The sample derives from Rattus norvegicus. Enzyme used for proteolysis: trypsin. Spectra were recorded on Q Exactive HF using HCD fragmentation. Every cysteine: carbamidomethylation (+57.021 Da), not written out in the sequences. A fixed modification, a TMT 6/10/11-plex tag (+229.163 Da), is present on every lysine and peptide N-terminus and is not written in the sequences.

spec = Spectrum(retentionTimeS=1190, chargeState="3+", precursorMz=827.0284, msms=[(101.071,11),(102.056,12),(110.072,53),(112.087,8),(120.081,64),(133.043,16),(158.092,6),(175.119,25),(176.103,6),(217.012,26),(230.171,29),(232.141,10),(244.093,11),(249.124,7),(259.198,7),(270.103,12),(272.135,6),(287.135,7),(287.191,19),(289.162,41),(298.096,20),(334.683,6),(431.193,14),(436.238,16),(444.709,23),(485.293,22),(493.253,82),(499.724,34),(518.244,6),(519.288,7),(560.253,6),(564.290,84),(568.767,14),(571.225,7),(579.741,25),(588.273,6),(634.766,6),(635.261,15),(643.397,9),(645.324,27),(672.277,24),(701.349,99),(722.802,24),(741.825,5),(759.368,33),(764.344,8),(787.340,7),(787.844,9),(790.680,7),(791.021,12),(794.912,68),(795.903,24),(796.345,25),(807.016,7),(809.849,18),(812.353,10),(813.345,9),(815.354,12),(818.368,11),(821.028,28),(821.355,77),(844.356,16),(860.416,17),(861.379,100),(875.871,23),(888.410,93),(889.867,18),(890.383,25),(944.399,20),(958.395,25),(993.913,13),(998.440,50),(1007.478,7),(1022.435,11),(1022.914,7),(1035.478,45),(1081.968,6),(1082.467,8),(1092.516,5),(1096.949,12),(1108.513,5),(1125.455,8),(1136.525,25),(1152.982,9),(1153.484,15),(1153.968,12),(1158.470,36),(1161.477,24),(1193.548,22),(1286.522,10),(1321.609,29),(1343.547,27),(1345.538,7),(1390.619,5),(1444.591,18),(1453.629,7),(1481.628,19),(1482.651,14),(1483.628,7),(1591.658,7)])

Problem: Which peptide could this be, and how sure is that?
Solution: GPTCNEFTGQCHCHAGFGGR
Confidence: confident

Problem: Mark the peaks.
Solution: 175.119 -> y(1), 232.141 -> y(2), 289.162 -> y(3), 493.253 -> y(5), 564.290 -> y(6), 701.349 -> y(7), 861.379 -> y(8), 431.193 -> y(8)++, 998.440 -> y(9), 499.724 -> y(9)++, 1158.470 -> y(10), 579.741 -> y(10)++, 1286.522 -> y(11), 1343.547 -> y(12), 672.277 -> y(12)++, 1444.591 -> y(13), 722.802 -> y(13)++, 1591.658 -> y(14), 1096.949 -> y(19)++, 287.191 -> b(1), 485.293 -> b(3), 645.324 -> b(4), 759.368 -> b(5), 888.410 -> b(6), 1035.478 -> b(7), 1136.525 -> b(8), 1193.548 -> b(9), 1321.609 -> b(10), 1481.628 -> b(11), 809.849 -> b(12)++, 889.867 -> b(13)++, 958.395 -> b(14)++, 993.913 -> b(15)++, 1022.435 -> b(16)++, 1152.982 -> b(19)++, 158.092 -> y(1)-NH3, 272.135 -> y(3)-NH3, 844.356 -> y(8)-NH3, 571.225 -> y(10)-NH3++, 259.198 -> a(1), 860.416 -> a(6), 1007.478 -> a(7), 821.028 -> parent-H2O+++, 821.355 -> parent-NH3+++, 244.093 -> internal NE, 249.124 -> internal FT, 270.103 -> internal CH-CO, 287.135 -> internal TGQ, 298.096 -> internal CH, 101.071 -> immonium Q, 102.056 -> immonium E, 110.072 -> immonium H, 112.087 -> immonium R-NH3, 120.081 -> immonium F, 133.043 -> immonium C(cam), 230.171 -> tag ion, 1153.484 -> b(19)++ iso1

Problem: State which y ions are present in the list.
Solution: y1, y2, y3, y5, y6, y7, y8, y9, y10, y11, y12, y13, y14 and y19.